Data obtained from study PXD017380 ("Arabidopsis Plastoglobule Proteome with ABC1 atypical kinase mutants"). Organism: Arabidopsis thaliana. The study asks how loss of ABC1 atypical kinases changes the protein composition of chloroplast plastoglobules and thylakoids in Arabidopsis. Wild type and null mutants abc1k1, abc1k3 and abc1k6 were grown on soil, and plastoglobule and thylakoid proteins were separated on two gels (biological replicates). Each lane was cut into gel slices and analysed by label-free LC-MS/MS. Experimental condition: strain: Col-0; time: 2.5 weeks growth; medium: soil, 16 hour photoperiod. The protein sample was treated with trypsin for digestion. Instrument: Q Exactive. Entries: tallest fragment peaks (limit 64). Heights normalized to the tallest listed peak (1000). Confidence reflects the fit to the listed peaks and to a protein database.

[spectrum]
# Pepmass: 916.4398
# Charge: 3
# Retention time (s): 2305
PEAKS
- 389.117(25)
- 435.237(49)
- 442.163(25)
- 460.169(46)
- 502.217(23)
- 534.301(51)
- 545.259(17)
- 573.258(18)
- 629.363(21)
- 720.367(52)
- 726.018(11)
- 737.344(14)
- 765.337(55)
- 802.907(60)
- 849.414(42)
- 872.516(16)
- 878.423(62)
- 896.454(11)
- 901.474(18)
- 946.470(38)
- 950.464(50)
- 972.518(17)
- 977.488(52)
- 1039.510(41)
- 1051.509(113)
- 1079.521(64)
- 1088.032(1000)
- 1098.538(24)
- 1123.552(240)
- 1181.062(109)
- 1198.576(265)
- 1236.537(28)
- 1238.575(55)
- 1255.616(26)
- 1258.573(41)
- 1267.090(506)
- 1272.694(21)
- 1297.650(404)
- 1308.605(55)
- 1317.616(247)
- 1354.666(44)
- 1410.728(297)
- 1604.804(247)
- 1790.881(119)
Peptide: ITGDDAPGETWH[Carbamidomethyl]IVFTTEGEVPYR (0.90)
Calculated monoisotopic mass: 2746.2875 Da
Intensity explained: 90%
Peak identities:
ion	m/z
y3	435.237
b5	502.217
y4	534.301
a6	545.259
b6	573.258
y6	720.367
internal-PGETWH[Carbamidomethyl]	765.337
y13 2+	802.907
y7	849.414
y15 2+	946.470
y8	950.464
y17 2+	1039.510
y9	1051.509
y18-NH3 2+	1079.521
y18 2+	1088.032
y19 2+	1123.552
y20 2+	1181.062
y10	1198.576
y21 2+	1238.575
y22-NH3 2+	1258.573
y22 2+	1267.090
y11	1297.650
y23-H2O 2+	1308.605
y23 2+	1317.616
y12	1410.728
y13	1604.804
y14	1790.881